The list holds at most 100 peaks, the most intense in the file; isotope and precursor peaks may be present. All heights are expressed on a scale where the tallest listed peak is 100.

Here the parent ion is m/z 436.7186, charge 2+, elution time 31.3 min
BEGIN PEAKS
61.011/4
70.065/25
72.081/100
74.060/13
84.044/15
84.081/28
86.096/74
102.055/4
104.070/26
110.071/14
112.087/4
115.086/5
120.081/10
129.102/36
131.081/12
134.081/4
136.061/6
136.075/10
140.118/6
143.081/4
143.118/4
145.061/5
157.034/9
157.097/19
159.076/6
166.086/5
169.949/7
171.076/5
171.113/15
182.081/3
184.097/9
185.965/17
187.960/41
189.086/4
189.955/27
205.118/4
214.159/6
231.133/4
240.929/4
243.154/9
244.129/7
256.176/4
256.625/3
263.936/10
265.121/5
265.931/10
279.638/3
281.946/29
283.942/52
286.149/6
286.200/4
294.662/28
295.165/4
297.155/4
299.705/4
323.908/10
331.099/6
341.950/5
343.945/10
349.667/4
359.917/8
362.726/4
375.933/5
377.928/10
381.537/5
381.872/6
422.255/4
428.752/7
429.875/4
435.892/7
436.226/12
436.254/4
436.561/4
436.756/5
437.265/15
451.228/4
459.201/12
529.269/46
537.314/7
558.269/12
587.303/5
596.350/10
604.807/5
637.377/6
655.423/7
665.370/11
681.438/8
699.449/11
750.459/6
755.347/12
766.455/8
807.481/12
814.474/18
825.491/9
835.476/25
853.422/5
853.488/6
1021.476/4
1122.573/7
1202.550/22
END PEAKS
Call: VGSAVGHVM(ox), very high, 98%
Formula: C36H61N11O12S | Precursor error: +0.5 ppm | Explained intensity: 19% | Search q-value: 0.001 | Protein match: Coiled-coil-helix-coiled-coil-helix domain-containing protein 10, mitochondrial (CHCHD10, Q8WYQ3) | Taxon: Homo sapiens | Observed mass: 871.423 Da
Matched peaks: 72.081 [V immonium], 102.055 [y1-CH4SO], 110.071 [H immonium], 129.102 [a2], 157.097 [b2], 244.129 [b3], 265.121 [y2], 279.638 [y5 2+], 297.155 [b4-H2O], 349.667 [y7-H2O 2+], 459.201 [y4], 558.269 [y5], 755.347 [y8-H2O]

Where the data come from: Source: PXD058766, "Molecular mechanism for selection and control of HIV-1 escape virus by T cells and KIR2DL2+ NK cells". The study covers Homo sapiens and Human immunodeficiency virus 1. Sample conditions: strain: CD4.221-C*12:02; material: B lymphoblastoid cells; treatment: HIV-1 NL4-3 infection; genotype: virus wild type; time: 3 days post infection; extract: HLA class I peptides (W6/32 immunoprecipitation); fraction: odd fraction pool. These are peptides measured without any protease digest. The mass spectrometer was Q Exactive HF.